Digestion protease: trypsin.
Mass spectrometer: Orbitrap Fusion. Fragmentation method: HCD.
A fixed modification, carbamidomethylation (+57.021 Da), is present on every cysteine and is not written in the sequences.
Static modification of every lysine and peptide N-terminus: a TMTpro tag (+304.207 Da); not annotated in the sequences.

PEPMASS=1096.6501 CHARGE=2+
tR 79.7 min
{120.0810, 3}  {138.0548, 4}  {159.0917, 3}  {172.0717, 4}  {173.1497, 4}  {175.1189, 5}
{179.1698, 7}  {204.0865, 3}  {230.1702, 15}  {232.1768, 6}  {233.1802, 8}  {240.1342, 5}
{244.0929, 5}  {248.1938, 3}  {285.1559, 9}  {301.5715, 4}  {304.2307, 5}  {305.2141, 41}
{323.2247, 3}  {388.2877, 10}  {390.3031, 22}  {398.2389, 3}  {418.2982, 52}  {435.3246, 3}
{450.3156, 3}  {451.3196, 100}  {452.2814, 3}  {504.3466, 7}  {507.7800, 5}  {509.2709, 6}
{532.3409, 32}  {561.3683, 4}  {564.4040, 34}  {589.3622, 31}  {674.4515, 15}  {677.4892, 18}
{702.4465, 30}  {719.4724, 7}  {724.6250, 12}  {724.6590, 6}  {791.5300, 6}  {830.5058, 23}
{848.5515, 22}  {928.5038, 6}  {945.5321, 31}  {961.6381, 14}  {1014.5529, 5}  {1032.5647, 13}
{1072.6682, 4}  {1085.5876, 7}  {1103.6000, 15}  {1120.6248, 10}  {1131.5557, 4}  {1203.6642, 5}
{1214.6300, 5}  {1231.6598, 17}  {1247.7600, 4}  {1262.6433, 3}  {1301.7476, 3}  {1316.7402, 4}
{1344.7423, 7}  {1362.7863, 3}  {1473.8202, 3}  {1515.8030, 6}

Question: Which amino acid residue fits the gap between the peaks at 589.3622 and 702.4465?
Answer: The distance between the peaks is 113.0843, which fits the residue mass of leucine or isoleucine (L/I), 113.0841.

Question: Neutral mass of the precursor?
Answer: 2191.286 Da [(m/z − 1.00728) × 2].

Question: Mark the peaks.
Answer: 451.3196 is y_1 +K, 564.4040 is y_2 +L, 677.4892 is y_3 +L, 791.5300 is y_4 +N, 848.5515 is y_5 +G, 961.6381 is y_6 +L, 1247.7600 is y_9 +SAQ, 1362.7863 is y_10 +D, 418.2982 is b_1 +L, 532.3409 is b_2 +N, 589.3622 is b_3 +G, 702.4465 is b_4 +L, 830.5058 is b_5 +Q, 945.5321 is b_6 +D, 1032.5647 is b_7 +S, 1103.6000 is b_8 +A, 1231.6598 is b_9 +Q, 1344.7423 is b_10 +L, 1515.8030 is b_12 +GN, 1072.6682 is y_7-17, 1473.8202 is y_11-17, 928.5038 is b_6-17, 1014.5529 is b_7-18, 1085.5876 is b_8-18, 1214.6300 is b_9-17, 390.3031 is a_1, 504.3466 is a_2, 561.3683 is a_3, 674.4515 is a_4, 1203.6642 is a_9, 1316.7402 is a_10, 172.0717 is int. NG, 244.0929 is int. QD, 285.1559 is int. NGL, 398.2389 is int. LGNL, 305.2141 is cleaved tag

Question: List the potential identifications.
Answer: LNGLQDSAQLGNLLK
Match confidence: 0.99

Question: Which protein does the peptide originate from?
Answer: Protein phosphatase 1 regulatory subunit 37 (Ppp1r37, B2RYF1), residues 263 to 277.

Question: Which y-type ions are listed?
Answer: y1, y2, y3, y4, y5, y6, y9 and y10.

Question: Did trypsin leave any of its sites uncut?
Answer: No missed sites.

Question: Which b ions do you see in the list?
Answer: b1, b2, b3, b4, b5, b6, b7, b8, b9, b10 and b12.